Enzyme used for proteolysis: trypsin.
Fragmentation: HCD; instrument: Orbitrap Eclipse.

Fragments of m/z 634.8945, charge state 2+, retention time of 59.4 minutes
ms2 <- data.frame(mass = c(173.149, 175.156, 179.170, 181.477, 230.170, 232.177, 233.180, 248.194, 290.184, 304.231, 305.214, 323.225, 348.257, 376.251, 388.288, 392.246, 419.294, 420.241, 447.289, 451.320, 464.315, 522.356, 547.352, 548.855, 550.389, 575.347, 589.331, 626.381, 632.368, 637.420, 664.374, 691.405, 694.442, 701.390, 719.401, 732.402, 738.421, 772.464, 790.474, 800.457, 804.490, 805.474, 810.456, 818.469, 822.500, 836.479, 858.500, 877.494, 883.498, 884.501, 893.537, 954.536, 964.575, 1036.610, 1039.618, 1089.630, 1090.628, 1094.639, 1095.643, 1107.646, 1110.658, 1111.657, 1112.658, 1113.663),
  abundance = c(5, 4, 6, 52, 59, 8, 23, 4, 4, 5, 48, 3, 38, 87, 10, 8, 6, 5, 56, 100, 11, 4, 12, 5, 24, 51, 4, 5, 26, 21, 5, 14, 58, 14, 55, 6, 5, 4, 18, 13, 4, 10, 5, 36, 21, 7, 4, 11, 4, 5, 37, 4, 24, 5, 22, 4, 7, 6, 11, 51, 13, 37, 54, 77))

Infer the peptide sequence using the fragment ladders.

The 2+ precursor at m/z 634.8945 corresponds to a neutral mass of 1267.774 Da.

y-ion ladder, read starting at the C-terminus, from H2O plus a proton (19.018):
y1 451.320: +432.302 = K(+304.21)
y2 550.389: +99.069 = V
y3 637.420: +87.031 = S
y4 694.442: +57.022 = G
y5 822.500: +128.058 = Q
y6 893.537: +71.037 = A
Delta (MH+ - last y): 375.24 = A with the terminal +304.21

The b ions, taken from the N-terminus, build up from a proton (1.007):
b1 376.251: +375.244 = A with the terminal +304.21
b2 447.289: +71.038 = A
b3 575.347: +128.058 = Q
b4 632.368: +57.021 = G
b5 719.401: +87.033 = S
b6 818.469: +99.068 = V
The whole peptide (MH+ - H2O) lies 432.30 above the last b ion, matching K(+304.21)

So the match is [+304.2071]-AAQGSVK[+304.2071], and its mass works out to 1267.775 Da.

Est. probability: 0.99
Peak identities: y1 = 451.320, b1 = 376.251, y4 = 694.442, b2 = 447.289, b5 = 719.401, b3 = 575.347, whole tag = 305.214, a1 = 348.257, y6 = 893.537, b6 = 818.469, b4 = 632.368, y2 = 550.389, y5 = 822.500, y3 = 637.420, a6 = 790.474, b5-H2O = 701.390, a5 = 691.405, b6-H2O = 800.457, a3 = 547.352, y5-NH3 = 805.474, a2 = 419.294, p-NH3²⁺ = 626.381, y5-H2O = 804.490